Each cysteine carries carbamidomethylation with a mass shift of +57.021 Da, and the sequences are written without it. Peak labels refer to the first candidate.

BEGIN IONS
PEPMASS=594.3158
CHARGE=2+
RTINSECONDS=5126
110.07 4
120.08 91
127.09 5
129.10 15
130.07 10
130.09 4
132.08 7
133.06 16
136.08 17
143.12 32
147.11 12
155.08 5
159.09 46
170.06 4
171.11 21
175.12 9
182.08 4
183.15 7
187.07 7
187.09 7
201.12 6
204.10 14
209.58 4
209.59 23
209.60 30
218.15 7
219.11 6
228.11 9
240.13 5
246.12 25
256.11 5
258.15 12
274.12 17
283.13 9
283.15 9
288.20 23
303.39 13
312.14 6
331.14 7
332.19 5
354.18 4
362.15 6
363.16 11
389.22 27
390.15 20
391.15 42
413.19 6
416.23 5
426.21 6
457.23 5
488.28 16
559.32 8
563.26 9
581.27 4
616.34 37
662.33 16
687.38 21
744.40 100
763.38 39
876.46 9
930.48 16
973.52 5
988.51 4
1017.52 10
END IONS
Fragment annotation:
| m/z | ion |
|---|---|
| 744.40 | y9 |
| 159.09 | immonium W |
| 616.34 | y7 |
| 143.12 | a2 |
| 389.22 | y4 |
| 246.12 | internal SW-28 |
| 687.38 | y8 |
| 171.11 | b2 |
| 274.12 | internal SW |
| 488.28 | y5 |
| 930.48 | y10 |
| 129.10 | y1-18 |
| 258.15 | b3 |
| 147.11 | y1 |
| 1017.52 | y11 |
| 559.32 | y6 |
| 331.14 | internal SWG |
| 218.15 | y2 |
| 426.21 | b4-18 |
| 201.12 | y2-17 |
| 240.13 | b3-18 |
| 256.11 | internal SW-18 |
| 457.23 | y10-17(2+) |
| 332.19 | y3 |
| 130.09 | y1-17 |
Best match: GLSWGAGAVGNAK
Confidence in the match: confident, 99%
Also possible: none found
Modifications: none
Theoretical neutral mass: 1186.6095 Da
Intensity explained: 47%
Source protein: Sulfite oxidase, mitochondrial (shop, Q9VWP4)
Location: 303-315
Taxon: Drosophila melanogaster
Measured neutral mass: 1186.617 Da
Probably co-isolated: TGGPLTVCDIR (2+), giving y1 175.12, y2 288.20, y4 563.26, y5 662.33, y6 763.38, y7 876.46, y8 973.52

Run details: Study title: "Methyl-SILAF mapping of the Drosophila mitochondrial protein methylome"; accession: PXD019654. Origin (species): Drosophila melanogaster. The proteins underwent trypsin digestion. Fragmented by HCD.